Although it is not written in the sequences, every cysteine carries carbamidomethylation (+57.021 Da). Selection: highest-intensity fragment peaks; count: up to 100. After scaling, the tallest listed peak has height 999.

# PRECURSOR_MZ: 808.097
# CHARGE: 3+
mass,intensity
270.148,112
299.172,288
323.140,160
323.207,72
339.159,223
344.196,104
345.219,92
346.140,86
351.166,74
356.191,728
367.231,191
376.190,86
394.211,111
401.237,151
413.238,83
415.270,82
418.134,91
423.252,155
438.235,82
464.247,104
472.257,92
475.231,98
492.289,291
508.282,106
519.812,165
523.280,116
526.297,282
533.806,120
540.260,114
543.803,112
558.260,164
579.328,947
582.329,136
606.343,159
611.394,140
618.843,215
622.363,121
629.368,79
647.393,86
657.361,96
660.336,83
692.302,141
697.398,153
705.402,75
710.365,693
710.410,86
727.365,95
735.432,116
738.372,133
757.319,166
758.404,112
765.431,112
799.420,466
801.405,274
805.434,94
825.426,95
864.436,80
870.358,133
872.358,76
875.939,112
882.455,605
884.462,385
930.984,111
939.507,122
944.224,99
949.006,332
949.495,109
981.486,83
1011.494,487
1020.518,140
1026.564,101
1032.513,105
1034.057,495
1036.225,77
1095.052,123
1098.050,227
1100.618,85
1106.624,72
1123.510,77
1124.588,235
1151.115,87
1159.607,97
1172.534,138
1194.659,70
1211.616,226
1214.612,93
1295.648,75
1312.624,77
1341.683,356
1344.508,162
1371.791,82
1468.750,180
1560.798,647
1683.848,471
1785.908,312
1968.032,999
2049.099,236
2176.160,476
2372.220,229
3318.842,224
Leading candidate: NLQVALTSKQQSLETAMSFVAR
Certainty: 99%
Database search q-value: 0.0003 | Neutral mass: 2421.269 Da
Matched peaks: 1968.032 = y18, 579.328 = y5, 356.191 = b3, 710.365 = y6, 882.455 = y8, 1034.057 = y19++, 1011.494 = y9, 949.006 = y17++, 492.289 = y4, 299.172 = int. QVA, 526.297 = b5, 2049.099 = y19-H2O, 1124.588 = y10, 1211.616 = y11, 606.343 = b11++, 697.398 = b13-H2O++, 622.363 = b6-NH3, 533.806 = b10-NH3++, 508.282 = b5-H2O, 344.196 = int. SKQ, 345.219 = y3, 438.235 = b4-NH3, 864.436 = y8-H2O, 1194.659 = b11-NH3

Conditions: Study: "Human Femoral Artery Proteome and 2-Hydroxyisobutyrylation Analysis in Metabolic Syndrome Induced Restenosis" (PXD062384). The sample was taken from Homo sapiens. For digestion, trypsin was used. The experiment used timsTOF Pro as its mass spectrometer. Processing: isotope clusters collapsed and converted to charge 1; other peaks left as measured.